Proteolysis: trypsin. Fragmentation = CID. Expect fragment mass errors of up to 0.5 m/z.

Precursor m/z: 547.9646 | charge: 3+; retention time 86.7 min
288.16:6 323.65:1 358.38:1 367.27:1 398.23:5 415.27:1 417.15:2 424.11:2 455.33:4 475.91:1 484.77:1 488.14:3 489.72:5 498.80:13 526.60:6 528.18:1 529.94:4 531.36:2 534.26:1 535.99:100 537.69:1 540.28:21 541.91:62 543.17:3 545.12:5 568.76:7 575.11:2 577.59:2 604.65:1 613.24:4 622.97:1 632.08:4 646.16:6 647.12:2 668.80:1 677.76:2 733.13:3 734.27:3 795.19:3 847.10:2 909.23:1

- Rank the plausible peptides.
  * (tmt)-VFVGYNSTGAELR [confident, 99%]

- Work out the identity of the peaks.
  417.15 y3, 488.14 y4, 545.12 y5, 646.16 y6, 733.13 y7, 632.08 b4, 795.19 b5, 455.33 b6^2, 498.80 b7^2, 613.24 b10^2, 677.76 b11^2, 734.27 b12^2, 489.72 b7-18^2, 540.28 b8-18^2, 568.76 b9-18^2, 541.91 precursor-18^3, 647.12 y6 iso1

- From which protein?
  Synaptotagmin-1 (Syt1, P46096), residues 376 to 388.

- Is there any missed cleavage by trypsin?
  The peptide contains none.